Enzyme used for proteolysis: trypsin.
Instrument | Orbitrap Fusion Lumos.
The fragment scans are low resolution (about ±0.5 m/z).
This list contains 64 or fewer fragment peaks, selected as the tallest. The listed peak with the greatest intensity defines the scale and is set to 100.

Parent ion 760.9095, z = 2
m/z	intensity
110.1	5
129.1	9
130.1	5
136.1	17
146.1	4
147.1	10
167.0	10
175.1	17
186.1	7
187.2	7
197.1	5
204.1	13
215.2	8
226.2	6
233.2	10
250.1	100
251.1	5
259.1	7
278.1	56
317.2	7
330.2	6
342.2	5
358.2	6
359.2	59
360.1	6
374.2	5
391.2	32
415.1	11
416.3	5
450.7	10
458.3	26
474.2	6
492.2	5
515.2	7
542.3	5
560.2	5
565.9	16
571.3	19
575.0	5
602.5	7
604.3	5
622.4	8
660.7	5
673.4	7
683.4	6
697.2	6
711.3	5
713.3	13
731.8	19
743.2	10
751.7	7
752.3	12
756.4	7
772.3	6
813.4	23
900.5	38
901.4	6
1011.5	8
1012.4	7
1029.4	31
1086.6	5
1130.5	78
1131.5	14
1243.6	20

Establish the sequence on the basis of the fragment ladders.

The precursor's neutral mass is 1519.804 Da, given m/z 760.9095 and charge 2+.

From the C-terminus, the y series, with water plus one proton (19.018) as its origin:
y1 175.1: +156.1 = R
y3 359.2: +184.1 = a gap that fits A + L/I, or P + S (order open)
y4 458.3: +99.1 = V
y5 571.3: +113.0 = L/I
y6 756.4: +185.1 = K(+57.02)
y7 813.4: +57.0 = G
y8 900.5: +87.1 = S
y9 1029.4: +128.9 = E
y10 1130.5: +101.1 = T
y11 1243.6: +113.1 = L/I
The whole peptide (MH+) lies 277.2 above the last y ion, matching a gap that fits N + Y (order open)

The b ions, taken from the N-terminus, build up from a proton (1.007):
b2 278.1: +277.1 = a gap that fits N + Y (order open)
b3 391.2: +113.1 = L/I
b4 492.2: +101.0 = T

These steps get as far as [gap 277.1]LTESGK(+57.02)LV[gap 184.1]R, leaving the gaps open. Each L may be isoleucine.

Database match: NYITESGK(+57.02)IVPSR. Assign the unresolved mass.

The gap of 277.1 is NY, calculated 277.106.
The gap of 184.1 is PS, calculated 184.085.
The whole peptide comes to 1519.799 Da, against 1519.804 measured.

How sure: 0.90
Fragment annotation:
136.1	imm Y
175.1	y1+
250.1	a2+
278.1	b2+
342.2	y3-NH3+
359.2	y3+
360.1	y3+ isotope
374.2	b3-NH3+
391.2	b3+
450.7	y8++
458.3	y4+
474.2	b4-H2O+
492.2	b4+
515.2	y9++
565.9	y10++
571.3	y5+
604.3	b5-NH3+
622.4	y11++
756.4	y6+
813.4	y7+
900.5	y8+
901.4	y8+ isotope
1011.5	y9-H2O+
1029.4	y9+
1130.5	y10+
1131.5	y10+ isotope
1243.6	y11+